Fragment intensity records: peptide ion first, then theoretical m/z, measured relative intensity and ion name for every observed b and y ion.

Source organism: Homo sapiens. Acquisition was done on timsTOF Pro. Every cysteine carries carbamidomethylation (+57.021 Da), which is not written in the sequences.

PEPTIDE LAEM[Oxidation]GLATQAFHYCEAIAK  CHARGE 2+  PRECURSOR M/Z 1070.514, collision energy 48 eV
218.150	100	y2
314.171	12	b3
402.271	53	y4
518.228	30	b5
631.312	56	b6
691.344	66	y6
702.349	35	b7
803.397	46	b8
854.408	39	y7
931.455	56	b9
991.467	42	y8
1002.492	56	b10
1138.535	65	y9
1149.561	59	b11
1209.572	25	y10
1337.631	25	y11

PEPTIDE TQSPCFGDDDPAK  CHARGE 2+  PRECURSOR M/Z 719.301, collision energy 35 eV
230.114	100	b2
315.203	88	y3
317.146	87	b3
430.230	53	y4
545.257	70	y5
574.229	59	b5
660.284	56	y6
717.305	10	y7
864.373	56	y8
1024.404	53	y9
1121.457	72	y10
1208.489	71	y11

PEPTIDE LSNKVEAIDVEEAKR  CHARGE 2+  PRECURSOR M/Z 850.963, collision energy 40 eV
315.166	100	b3
374.251	18	y3
443.261	51	b4
503.294	9	y4
542.330	65	b5
632.336	17	y5
671.372	40	b6
731.405	57	y6
742.409	40	b7
846.432	51	y7
855.493	29	b8
959.516	9	y8
970.520	43	b9
1030.553	27	y9
1069.589	37	b10
1159.595	25	y10
1198.631	19	b11
1258.664	35	y11